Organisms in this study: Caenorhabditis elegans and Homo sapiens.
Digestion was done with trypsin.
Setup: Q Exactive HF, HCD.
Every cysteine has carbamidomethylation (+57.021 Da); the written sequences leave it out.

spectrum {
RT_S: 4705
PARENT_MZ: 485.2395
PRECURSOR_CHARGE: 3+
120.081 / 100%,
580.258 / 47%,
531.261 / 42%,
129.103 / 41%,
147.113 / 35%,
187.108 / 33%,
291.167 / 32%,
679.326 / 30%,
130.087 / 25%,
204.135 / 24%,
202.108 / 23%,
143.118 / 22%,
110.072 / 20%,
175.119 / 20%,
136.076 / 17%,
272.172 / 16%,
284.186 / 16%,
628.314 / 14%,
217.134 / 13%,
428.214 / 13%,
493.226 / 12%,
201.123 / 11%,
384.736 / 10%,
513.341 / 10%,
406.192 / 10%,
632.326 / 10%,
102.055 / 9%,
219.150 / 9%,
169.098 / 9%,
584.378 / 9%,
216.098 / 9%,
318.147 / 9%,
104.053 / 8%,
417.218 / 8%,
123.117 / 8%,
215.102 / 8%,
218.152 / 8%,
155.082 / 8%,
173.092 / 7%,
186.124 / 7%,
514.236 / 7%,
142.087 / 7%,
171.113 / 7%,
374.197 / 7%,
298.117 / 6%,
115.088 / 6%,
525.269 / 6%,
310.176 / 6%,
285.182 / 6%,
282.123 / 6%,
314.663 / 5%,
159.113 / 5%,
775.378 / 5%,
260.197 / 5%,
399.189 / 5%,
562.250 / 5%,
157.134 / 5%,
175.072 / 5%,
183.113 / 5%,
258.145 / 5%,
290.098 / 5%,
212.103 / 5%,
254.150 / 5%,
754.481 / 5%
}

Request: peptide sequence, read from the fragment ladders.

The precursor ion (m/z 485.2395, charge 3+) has a neutral mass of 1452.697 Da.

Series: y; read from: C-terminus; start: water plus a proton (19.018):
y1 147.113: +128.095 = K
y2 204.135: +57.022 = G
y3 291.167: +87.032 = S
y4 406.192: +115.025 = D
y5 493.226: +87.034 = S
y6 580.258: +87.032 = S
y7 679.326: +99.068 = V
From: last y ion; to: whole peptide (MH+); difference: 774.38 = a gap (residues unknown)

The b ladder begins at 1.007 (a proton) and is read from the N-terminus:
b2 318.147: +317.140 = a gap that fits M + W (order open)
b3 417.218: +99.071 = V
b4 531.261: +114.043 = N
b5 628.314: +97.053 = P
b6 775.378: +147.064 = F

These singly charged ions give only part of the sequence: [gap 317.140]VNPFVSSDSGK.

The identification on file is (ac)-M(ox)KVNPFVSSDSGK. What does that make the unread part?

The gap of 317.140 is (ac)-M(ox)K, calculated 317.141.
Its calculated mass is 1452.692 Da, and the precursor gives 1452.697.

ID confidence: 99%
Fragment matches: [(104.053, "imm. M"), (120.081, "imm. F"), (129.103, "y1-H2O"), (130.087, "y1-NH3"), (147.113, "y1"), (175.072, "int(SS)"), (186.124, "y2-H2O"), (187.108, "y2-NH3"), (204.135, "y2"), (212.103, "int(NP)"), (254.150, "b2-CH4SO"), (282.123, "y6-NH3 2+"), (290.098, "int(SSD)"), (291.167, "y3"), (314.663, "b5 2+"), (318.147, "b2"), (406.192, "y4"), (417.218, "b3"), (493.226, "y5"), (514.236, "b4-NH3"), (531.261, "b4"), (562.250, "y6-H2O"), (580.258, "y6"), (628.314, "b5"), (679.326, "y7"), (775.378, "b6")]